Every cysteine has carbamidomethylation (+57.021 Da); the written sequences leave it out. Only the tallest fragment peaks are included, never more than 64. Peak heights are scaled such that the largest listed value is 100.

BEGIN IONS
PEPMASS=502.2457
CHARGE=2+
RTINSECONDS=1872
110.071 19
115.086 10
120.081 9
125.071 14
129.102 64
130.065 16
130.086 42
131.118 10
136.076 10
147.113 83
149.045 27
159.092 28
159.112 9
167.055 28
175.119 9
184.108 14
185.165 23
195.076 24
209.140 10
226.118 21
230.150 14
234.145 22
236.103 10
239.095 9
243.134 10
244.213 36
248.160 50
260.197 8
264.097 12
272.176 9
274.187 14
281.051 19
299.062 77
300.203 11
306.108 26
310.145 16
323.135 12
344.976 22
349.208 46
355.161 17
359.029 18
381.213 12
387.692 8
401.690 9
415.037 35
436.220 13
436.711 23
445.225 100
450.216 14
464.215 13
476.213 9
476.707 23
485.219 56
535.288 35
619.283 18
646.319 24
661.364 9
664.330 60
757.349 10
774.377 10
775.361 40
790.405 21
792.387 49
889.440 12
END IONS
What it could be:
  NPQEWTTK [99%]
Modified residues: none
Calculated mass: 1002.4771 Da
Precursor error: -0.2 ppm
Intensity explained: 52%
Bonds covered: 7 of 7
Order taken from the database: none
Fragment annotation:
| m/z | ion |
|---|---|
| 147.11 | y1 |
| 248.16 | y2 |
| 349.21 | y3 |
| 535.29 | y4 |
| 664.33 | y5 |
| 792.39 | y6 |
| 889.44 | y7 |
| 445.23 | y7^2 |
| 129.10 | y1-H2O |
| 130.09 | y1-NH3 |
| 230.15 | y2-H2O |
| 646.32 | y5-H2O |
| 774.38 | y6-H2O |
| 775.36 | y6-NH3 |
| 387.69 | y6-H2O^2 |
| 436.22 | y7-H2O^2 |
| 436.71 | y7-NH3^2 |
| 195.08 | b2-NH3 |
| 323.14 | b3-NH3 |
| 184.11 | a2 |
| 226.12 | internal-PQ |
| 355.16 | internal-PQE |
| 159.09 | W immonium |

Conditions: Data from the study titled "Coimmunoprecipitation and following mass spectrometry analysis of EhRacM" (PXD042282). The biological source of the sample is Entamoeba histolytica HM-1:IMSS. Digestion protease: trypsin. MS instrument: Orbitrap Fusion Lumos.